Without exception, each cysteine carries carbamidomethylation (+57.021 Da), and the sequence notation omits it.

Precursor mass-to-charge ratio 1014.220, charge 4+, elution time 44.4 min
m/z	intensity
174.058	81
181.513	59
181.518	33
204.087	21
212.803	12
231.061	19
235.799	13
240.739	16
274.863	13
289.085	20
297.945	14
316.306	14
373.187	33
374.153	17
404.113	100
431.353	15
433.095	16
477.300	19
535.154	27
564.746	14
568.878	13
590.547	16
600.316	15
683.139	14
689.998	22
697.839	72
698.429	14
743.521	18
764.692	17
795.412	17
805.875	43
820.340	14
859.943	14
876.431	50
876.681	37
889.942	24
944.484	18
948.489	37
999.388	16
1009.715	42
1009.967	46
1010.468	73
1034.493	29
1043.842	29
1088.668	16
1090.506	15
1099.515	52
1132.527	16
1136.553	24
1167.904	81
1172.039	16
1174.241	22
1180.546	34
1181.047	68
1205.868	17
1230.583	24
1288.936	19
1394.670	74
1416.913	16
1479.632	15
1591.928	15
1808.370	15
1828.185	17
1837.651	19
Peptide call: (ac)-MDDMPFQSGGIKEVVYENTFITDPEGYGPNTKFER
Estimated confidence: about even
Other possibilities: none in contention
Precursor neutral mass: 4052.851 Da
What each peak is: y8 at 948.489; y12 at 1394.670; y12++ at 697.839; y14++ at 805.875; b1 at 174.058; b2 at 289.085; b3 at 404.113; b4 at 535.154; y18-H2O++ at 1034.493; y19-NH3++ at 1099.515; y20-H2O++ at 1180.546; y20-NH3++ at 1181.047; y21-NH3++ at 1230.583; parent-H2O++++ at 1009.715; parent-NH3++++ at 1009.967; int(DD) at 231.061; int(PFQ) at 373.187

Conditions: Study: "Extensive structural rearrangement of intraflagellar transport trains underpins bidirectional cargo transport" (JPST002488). In terms of species, the sample is from Chlamydomonas reinhardtii. Sample conditions: strain: CC-4422 (dhc1b-3, mt+); genotype: dhc1b-3 temperature-sensitive dynein-2 heavy chain mutant; material: cilia; treatment: 34 °C for 10 hours, in situ DSSO cross-linking; medium: Tris-acetate-phosphate (TAP); extract: DSSO cross-linked peptides, size exclusion chromatography fraction; fraction: SEC B2. Protease used: trypsin. Mass spectrometer used: Orbitrap Eclipse.